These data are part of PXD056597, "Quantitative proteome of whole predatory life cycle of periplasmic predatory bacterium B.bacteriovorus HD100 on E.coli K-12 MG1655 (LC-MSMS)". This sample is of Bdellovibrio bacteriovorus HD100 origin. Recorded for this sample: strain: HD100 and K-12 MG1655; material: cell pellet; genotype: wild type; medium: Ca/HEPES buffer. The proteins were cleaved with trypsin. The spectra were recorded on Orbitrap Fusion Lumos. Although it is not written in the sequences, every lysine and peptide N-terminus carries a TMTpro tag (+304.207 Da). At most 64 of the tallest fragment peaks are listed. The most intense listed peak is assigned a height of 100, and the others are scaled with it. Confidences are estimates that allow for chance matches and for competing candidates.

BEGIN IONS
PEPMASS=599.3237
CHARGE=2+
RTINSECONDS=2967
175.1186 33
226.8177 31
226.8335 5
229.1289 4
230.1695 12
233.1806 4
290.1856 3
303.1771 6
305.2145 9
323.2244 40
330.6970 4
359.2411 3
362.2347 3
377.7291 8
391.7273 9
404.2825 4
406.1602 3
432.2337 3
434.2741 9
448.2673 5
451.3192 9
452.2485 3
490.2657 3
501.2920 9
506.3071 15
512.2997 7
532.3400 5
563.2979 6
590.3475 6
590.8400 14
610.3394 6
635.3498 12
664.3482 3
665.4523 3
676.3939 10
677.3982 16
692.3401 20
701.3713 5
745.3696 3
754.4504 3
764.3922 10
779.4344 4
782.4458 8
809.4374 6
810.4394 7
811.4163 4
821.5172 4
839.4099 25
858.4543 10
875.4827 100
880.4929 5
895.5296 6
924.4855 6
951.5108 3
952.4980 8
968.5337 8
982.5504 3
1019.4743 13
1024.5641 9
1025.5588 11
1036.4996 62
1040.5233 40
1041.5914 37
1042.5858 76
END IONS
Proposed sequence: EEEFIAR
Assignment confidence: 99%
Chemical formula: C47[13C]7H85N11[15N]2O17
Theoretical neutral mass: 1196.6362 Da
Precursor mass error: -2.8 ppm
Matched intensity: 19%
Protein's organism: Bdellovibrio bacteriovorus
Residues whose order the peaks leave open: none
Identified fragments: 175.1186 y_1+ +R, 359.2411 y_3+ +IA, 506.3071 y_4+ +F, 635.3498 y_5+ +E, 764.3922 y_6+ +E, 563.2979 b_2+ +EE, 692.3401 b_3+ +E, 839.4099 b_4+ +F, 952.4980 b_5+ +I, 229.1289 y_2-NH3+, 664.3482 a_3+, 811.4163 a_4+, 305.2145 whole tag